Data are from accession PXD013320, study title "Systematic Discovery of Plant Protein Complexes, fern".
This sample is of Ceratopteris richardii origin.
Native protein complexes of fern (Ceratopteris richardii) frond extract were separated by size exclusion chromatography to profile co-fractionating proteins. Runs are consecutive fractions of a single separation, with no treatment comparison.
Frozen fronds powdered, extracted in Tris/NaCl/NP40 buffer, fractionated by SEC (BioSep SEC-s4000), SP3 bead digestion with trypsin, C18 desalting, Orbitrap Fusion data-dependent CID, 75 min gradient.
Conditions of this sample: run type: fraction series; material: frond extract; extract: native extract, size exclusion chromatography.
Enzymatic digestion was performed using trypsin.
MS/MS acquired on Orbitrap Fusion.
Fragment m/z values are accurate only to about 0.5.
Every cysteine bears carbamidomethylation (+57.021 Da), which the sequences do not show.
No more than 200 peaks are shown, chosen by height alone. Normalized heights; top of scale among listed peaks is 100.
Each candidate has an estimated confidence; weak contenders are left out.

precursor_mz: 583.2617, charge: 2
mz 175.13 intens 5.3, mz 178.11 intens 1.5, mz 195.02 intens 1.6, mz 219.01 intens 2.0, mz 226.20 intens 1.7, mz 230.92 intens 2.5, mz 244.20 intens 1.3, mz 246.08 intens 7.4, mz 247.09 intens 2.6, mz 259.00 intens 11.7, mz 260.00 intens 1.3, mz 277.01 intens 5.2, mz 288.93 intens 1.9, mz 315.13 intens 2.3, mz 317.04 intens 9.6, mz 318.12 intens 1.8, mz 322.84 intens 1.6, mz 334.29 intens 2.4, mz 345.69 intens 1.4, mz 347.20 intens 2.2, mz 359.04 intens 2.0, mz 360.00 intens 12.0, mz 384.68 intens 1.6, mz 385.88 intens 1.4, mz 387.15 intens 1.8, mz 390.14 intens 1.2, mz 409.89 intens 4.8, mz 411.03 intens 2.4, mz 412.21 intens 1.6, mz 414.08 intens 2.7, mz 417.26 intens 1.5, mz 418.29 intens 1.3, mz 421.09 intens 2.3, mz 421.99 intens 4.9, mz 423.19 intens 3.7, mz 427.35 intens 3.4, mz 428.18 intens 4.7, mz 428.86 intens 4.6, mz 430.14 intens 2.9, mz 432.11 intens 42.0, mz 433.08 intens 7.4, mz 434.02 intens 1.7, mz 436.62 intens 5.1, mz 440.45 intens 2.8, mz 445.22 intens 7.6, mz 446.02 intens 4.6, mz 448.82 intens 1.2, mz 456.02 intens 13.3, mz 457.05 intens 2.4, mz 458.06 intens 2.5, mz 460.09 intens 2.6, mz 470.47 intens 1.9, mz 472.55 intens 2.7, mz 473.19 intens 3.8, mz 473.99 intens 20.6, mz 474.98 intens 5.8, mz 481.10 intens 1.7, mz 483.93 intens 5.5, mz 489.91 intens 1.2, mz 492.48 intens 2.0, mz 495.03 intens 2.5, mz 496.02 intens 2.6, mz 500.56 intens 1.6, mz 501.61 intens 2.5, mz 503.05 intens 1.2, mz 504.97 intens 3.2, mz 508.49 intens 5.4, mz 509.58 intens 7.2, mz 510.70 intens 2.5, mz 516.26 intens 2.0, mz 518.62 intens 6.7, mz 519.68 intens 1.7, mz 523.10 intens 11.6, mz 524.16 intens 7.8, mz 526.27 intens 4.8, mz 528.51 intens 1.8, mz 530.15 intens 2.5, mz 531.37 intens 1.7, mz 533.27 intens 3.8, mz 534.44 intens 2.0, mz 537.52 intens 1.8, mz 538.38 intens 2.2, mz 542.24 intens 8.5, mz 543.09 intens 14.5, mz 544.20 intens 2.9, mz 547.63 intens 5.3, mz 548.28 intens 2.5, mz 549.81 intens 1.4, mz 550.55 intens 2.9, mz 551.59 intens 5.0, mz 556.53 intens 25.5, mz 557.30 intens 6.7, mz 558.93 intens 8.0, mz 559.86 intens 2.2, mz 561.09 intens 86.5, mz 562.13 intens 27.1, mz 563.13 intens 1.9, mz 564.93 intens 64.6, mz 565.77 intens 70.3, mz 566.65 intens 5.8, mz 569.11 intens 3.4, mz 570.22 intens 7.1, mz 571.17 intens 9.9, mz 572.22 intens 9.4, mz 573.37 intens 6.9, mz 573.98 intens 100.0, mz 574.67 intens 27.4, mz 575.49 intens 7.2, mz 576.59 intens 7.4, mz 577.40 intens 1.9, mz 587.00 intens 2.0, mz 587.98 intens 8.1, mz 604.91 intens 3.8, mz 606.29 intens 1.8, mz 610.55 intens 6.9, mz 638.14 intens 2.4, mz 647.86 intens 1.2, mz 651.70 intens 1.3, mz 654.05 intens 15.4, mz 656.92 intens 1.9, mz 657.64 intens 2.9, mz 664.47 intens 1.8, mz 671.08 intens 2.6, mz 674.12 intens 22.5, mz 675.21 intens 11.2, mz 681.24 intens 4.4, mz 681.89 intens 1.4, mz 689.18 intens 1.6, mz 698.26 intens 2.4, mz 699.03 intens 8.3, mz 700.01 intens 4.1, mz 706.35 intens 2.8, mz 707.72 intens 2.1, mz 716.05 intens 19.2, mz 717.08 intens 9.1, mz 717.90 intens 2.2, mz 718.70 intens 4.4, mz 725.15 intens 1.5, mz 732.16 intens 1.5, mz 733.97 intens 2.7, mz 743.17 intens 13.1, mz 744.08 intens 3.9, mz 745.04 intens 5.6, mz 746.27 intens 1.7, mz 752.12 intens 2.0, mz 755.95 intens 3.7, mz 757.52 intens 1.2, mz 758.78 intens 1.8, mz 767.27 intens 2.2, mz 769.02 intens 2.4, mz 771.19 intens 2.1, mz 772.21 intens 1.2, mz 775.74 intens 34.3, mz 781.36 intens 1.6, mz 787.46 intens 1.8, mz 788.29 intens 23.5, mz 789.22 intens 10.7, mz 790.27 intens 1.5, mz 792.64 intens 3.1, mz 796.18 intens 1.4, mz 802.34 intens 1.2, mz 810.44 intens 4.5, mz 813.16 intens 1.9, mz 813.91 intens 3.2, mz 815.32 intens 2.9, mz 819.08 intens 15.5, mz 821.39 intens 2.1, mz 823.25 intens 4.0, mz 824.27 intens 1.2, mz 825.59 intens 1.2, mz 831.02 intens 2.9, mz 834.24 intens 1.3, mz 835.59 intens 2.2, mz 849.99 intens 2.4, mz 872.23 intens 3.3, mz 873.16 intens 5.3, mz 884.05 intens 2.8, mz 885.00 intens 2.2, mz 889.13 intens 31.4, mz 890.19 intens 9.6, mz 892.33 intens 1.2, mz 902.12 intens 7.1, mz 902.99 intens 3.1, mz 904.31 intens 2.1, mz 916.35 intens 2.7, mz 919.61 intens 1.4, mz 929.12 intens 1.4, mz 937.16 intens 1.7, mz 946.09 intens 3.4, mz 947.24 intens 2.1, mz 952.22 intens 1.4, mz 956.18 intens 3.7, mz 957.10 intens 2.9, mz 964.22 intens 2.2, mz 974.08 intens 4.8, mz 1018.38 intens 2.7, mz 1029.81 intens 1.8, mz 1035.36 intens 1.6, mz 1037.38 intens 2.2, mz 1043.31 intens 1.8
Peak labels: 246.08: y2, 317.04: y3, 432.11: y4, 561.09: y5, 674.12: y6, 788.29: y7, 889.13: y8, 277.01: b2, 543.09: y5-H2O, 259.00: b2-H2O, 360.00: b3-H2O, 473.99: b4-H2O, 587.98: b5-NH3, 716.05: b6-H2O, 573.98: p-H2O(2+), 433.08: y4 isotope, 544.20: y5-H2O isotope, 562.13: y5 isotope, 675.21: y6 isotope, 717.08: b6-H2O isotope, 789.22: y7 isotope, 890.19: y8 isotope
Top candidate: EM[+15.9949]TNLEDAAR
Probability: 99%
Formula: C45H76N14O20S | Calculated mass: 1164.5081 Da | Precursor mass error: +0.6 ppm | Bond coverage: 7 of 9 | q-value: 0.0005 | Protein match: CBS domain-containing protein (KP509_19G055500, A0A8T2SMA7) | Taxon: Ceratopteris richardii